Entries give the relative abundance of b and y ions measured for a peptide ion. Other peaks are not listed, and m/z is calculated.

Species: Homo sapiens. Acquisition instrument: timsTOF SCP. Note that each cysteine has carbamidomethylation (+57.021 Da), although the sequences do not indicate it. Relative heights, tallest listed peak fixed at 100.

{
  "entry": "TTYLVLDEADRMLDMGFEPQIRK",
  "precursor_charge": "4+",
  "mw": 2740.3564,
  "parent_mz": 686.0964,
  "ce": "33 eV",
  "peakList": [[321.208, 57, "y5++"], [366.166, 57, "b3"], [416.298, 70, "y3"], [479.250, 44, "b4"], [544.357, 26, "y4"], [641.409, 100, "y5"], [770.452, 26, "y6"], [974.542, 47, "y8"], [1025.988, 21, "y17++"], [1082.530, 24, "y18++"]]
}

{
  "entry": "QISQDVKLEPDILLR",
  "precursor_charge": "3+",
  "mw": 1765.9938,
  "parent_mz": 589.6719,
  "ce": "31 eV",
  "peakList": [[288.203, 27, "y2"], [329.182, 72, "b3"], [363.729, 62, "y6++"], [401.287, 23, "y3"], [428.250, 59, "y7++"], [456.761, 57, "b8++"], [514.371, 48, "y4"], [572.267, 35, "b5"], [598.374, 92, "y10++"], [629.398, 61, "y5"], [655.888, 93, "y11++"], [719.917, 52, "y12++"], [726.451, 94, "y6"], [763.433, 100, "y13++"], [855.493, 26, "y7"], [968.578, 49, "y8"], [1096.672, 12, "y9"]]
}

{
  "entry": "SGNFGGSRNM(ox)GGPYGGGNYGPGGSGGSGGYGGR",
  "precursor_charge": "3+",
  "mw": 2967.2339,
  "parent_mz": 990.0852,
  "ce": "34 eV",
  "peakList": [[259.104, 100, "b3"], [289.162, 40, "y3"], [406.172, 20, "b4"], [452.225, 36, "y4"], [509.247, 50, "y5"], [520.215, 95, "b6"], [533.239, 73, "y13++"], [561.750, 83, "y14++"], [566.268, 29, "y6"], [569.738, 46, "b12++"], [607.247, 39, "b7"], [643.281, 70, "y15++"], [653.300, 57, "y7"], [699.796, 91, "b14++"], [700.303, 53, "y16++"], [710.322, 54, "y8"], [728.814, 94, "y17++"], [757.324, 50, "y18++"], [763.348, 46, "b8"], [767.343, 46, "y9"], [785.835, 50, "y19++"], [842.350, 54, "b18++"], [854.375, 83, "y10"], [911.397, 53, "y11"], [915.893, 50, "y21++"], [923.882, 56, "b19++"], [944.404, 32, "y22++"], [952.392, 51, "b20++"], [968.418, 24, "y12"], [972.915, 21, "y23++"], [1024.427, 46, "b10"], [1065.471, 52, "y13"], [1122.492, 9, "y14"], [1138.469, 37, "b12"], [1399.599, 19, "y16"], [1513.641, 87, "y18"], [1570.663, 22, "y19"]]
}

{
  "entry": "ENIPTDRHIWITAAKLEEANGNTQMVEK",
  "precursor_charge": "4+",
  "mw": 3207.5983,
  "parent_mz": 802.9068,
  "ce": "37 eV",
  "peakList": [[244.093, 100, "b2"], [357.177, 35, "b3"], [375.224, 6, "y3"], [425.210, 24, "y7++"], [453.721, 34, "y8++"], [454.230, 36, "b4"], [482.236, 62, "b8++"], [506.264, 26, "y4"], [510.743, 64, "y9++"], [538.778, 79, "b9++"], [546.261, 59, "y10++"], [631.817, 30, "b10++"], [634.323, 7, "y5"], [670.304, 23, "b6"], [688.359, 34, "b11++"], [735.371, 25, "y6"], [738.883, 26, "b12++"], [774.402, 49, "b13++"], [795.893, 30, "y14++"], [831.412, 30, "y15++"], [849.413, 26, "y7"], [906.435, 25, "y8"], [917.454, 26, "y17++"], [930.510, 50, "b16++"], [963.464, 21, "b8"], [1020.478, 28, "y9"], [1059.553, 22, "b18++"], [1067.036, 35, "y19++"], [1076.548, 11, "b9"], [1091.515, 6, "y10"]]
}

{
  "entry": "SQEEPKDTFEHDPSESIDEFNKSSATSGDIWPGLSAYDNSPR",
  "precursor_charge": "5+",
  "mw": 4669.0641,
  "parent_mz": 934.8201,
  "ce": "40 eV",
  "peakList": [[216.098, 52, "b2"], [345.140, 54, "b3"], [359.204, 50, "y3"], [473.247, 36, "y4"], [474.183, 53, "b4"], [511.749, 58, "y9++"], [571.236, 21, "b5"], [588.274, 23, "y5"], [588.786, 97, "y11++"], [664.791, 46, "b11++"], [722.305, 17, "b12++"], [738.367, 41, "y13++"], [751.337, 52, "y6"], [795.881, 100, "y14++"], [814.347, 37, "b14++"], [822.374, 60, "y7"], [824.392, 25, "y15++"], [909.406, 62, "y8"], [922.384, 45, "b16++"], [1022.490, 39, "y9"], [1062.474, 15, "b9"], [1079.512, 18, "y10"], [1176.564, 22, "y11"], [1328.575, 17, "b11"], [1598.179, 24, "b29++"]]
}

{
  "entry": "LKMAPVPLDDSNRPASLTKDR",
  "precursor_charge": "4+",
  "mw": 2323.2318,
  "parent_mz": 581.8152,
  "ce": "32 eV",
  "peakList": [[242.186, 2, "b2"], [260.148, 9, "y4++"], [271.162, 19, "b5++"], [290.146, 16, "y2"], [369.223, 21, "b7++"], [373.227, 15, "b3"], [418.241, 19, "y3"], [444.251, 20, "y8++"], [444.264, 22, "b4"], [519.289, 11, "y4"], [522.301, 15, "y9++"], [541.317, 25, "b5"], [579.323, 17, "y10++"], [622.839, 16, "y11++"], [632.373, 10, "y5"], [640.385, 15, "b6"], [680.352, 15, "y12++"], [719.405, 13, "y6"], [737.866, 48, "y13++"], [790.442, 8, "y7"], [794.408, 61, "y14++"], [842.934, 100, "y15++"], [846.941, 8, "b16++"], [887.495, 20, "y8"], [892.469, 12, "y16++"], [940.995, 12, "y17++"], [976.513, 11, "y18++"], [1167.608, 4, "b11"]]
}

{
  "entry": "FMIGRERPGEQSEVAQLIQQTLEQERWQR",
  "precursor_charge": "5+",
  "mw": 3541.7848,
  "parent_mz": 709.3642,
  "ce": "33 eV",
  "peakList": [[451.733, 35, "y6++"], [516.255, 26, "y7++"], [572.797, 29, "y8++"], [605.323, 21, "b5"], [623.320, 23, "y9++"], [651.325, 19, "b11++"], [687.350, 31, "y10++"], [694.841, 36, "b12++"], [734.365, 39, "b6"], [751.379, 95, "y11++"], [759.362, 32, "b13++"], [807.921, 100, "y12++"], [808.896, 38, "b14++"], [844.415, 33, "b15++"], [864.463, 27, "y13++"], [902.459, 11, "y6"], [908.444, 49, "b16++"], [928.492, 17, "y14++"], [964.986, 8, "b17++"], [1021.528, 23, "b18++"], [1044.541, 13, "b9"]]
}

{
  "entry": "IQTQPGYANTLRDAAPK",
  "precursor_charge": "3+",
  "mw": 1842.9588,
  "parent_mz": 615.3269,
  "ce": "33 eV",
  "peakList": [[242.150, 20, "b2"], [244.166, 36, "y2"], [315.203, 11, "y3"], [343.198, 15, "b3"], [386.240, 28, "y4"], [436.253, 9, "y8++"], [471.256, 2, "b4"], [493.275, 9, "y9++"], [501.267, 6, "y5"], [528.793, 17, "y10++"], [610.325, 8, "y11++"], [625.330, 4, "b6"], [638.836, 9, "y12++"], [657.368, 8, "y6"], [672.357, 6, "b12++"], [687.362, 100, "y13++"], [729.870, 6, "b13++"], [751.392, 6, "y14++"], [765.389, 6, "b14++"], [770.452, 1, "y7"], [788.394, 7, "b7"], [801.915, 14, "y15++"], [849.434, 10, "b16++"], [859.431, 8, "b8"], [865.945, 8, "y16++"], [871.500, 6, "y8"], [985.543, 3, "y9"], [1056.580, 8, "y10"], [1219.643, 7, "y11"], [1276.664, 4, "y12"], [1373.717, 7, "y13"]]
}

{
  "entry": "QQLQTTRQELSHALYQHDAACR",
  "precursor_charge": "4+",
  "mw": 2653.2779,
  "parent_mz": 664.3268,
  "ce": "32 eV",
  "peakList": [[239.116, 34, "y4++"], [335.150, 81, "y2"], [365.158, 56, "y6++"], [370.208, 33, "b3"], [406.187, 54, "y3"], [429.188, 31, "y7++"], [477.224, 50, "y4"], [510.719, 59, "y8++"], [557.286, 51, "b9++"], [567.261, 58, "y9++"], [592.251, 53, "y5"], [599.315, 7, "b5"], [602.780, 68, "y10++"], [657.344, 28, "b11++"], [700.362, 38, "b6"], [725.873, 37, "b12++"], [729.310, 100, "y6"], [857.368, 21, "y7"], [899.918, 37, "y15++"], [1020.432, 8, "y8"], [1133.516, 27, "y9"]]
}